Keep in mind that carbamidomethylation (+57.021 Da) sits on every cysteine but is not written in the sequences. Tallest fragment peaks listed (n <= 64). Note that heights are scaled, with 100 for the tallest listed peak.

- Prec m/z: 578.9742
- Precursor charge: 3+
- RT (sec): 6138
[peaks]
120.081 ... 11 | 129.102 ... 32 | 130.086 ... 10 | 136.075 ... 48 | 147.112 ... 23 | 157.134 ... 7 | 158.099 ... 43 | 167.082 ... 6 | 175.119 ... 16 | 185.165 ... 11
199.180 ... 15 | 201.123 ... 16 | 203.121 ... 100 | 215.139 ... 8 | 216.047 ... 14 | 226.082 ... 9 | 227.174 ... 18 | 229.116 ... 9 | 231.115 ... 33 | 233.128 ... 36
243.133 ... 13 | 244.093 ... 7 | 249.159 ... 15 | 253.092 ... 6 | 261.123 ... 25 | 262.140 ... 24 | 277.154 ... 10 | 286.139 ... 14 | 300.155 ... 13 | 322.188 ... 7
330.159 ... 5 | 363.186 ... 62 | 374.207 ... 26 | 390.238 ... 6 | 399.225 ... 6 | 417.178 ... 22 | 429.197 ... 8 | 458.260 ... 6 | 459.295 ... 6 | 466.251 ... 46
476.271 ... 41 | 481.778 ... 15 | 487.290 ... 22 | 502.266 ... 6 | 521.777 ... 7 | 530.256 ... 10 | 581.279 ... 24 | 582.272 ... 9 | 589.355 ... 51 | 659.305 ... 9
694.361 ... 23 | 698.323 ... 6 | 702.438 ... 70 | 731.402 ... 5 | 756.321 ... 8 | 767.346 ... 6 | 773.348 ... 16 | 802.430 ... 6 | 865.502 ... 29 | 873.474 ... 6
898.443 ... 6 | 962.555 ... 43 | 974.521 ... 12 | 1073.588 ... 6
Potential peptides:
#1 MVADLENPYLLITDK, fairly high
Mods: none | Mass error: +5.6 ppm | Protein: Chaperonin GroEL (groEL, Q8CWW6) | Protein's organism: Streptococcus mutans | Stretches of unproven order: A3-D4, L5-E6
Peak assignments: 129.102 -> y_1-H2O; 130.086 -> y_1-NH3; 136.075 -> imm(Y); 147.112 -> y_1; 199.180 -> int(LL-CO); 201.123 -> int(DL-CO); 203.121 -> a_2; 215.139 -> int(IT); 226.082 -> int(EN-H2O); 227.174 -> int(LL); 229.116 -> int(DL); 231.115 -> b_2; 233.128 -> int(PY-CO); 243.133 -> int(LE); 244.093 -> int(EN); 249.159 -> int(YL-CO); 261.123 -> int(PY); 262.140 -> y_2; 277.154 -> int(YL); 286.139 -> int(VAD); 300.155 -> int(ADL); 363.186 -> y_3; 374.207 -> int(PYL); 390.238 -> int(YLL); 399.225 -> int(VADL); 417.178 -> b_4; 429.197 -> int(ADLE); 458.260 -> y_4-H2O; 476.271 -> y_4; 481.778 -> y_8++; 487.290 -> int(PYLL); 502.266 -> y_13+++; 589.355 -> y_5; 659.305 -> b_6; 702.438 -> y_6; 756.321 -> b_7-NH3; 773.348 -> b_7; 802.430 -> y_14++; 865.502 -> y_7; 962.555 -> y_8
Looks chimeric with: ALHDNFSIKEGLMTTIHAYTGDQMVLDGPHR, charge 6, m/z 578.79; its peaks: 175.119 -> y_1; 322.188 -> b_3; 466.251 -> y_4; 581.279 -> y_5; 694.361 -> y_6; 698.323 -> b_6; 898.443 -> b_8

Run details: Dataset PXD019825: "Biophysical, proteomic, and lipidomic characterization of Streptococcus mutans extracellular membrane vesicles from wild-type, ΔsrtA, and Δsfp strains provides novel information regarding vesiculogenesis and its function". This sample is of Streptococcus mutans serotype C origin. Experimental condition: material: cytoplasmic membrane; medium: Terleckyj defined medium; genotype: srtA deletion. Proteolytic enzyme: trypsin. The mass spectrometer used for acquisition was Q Exactive HF.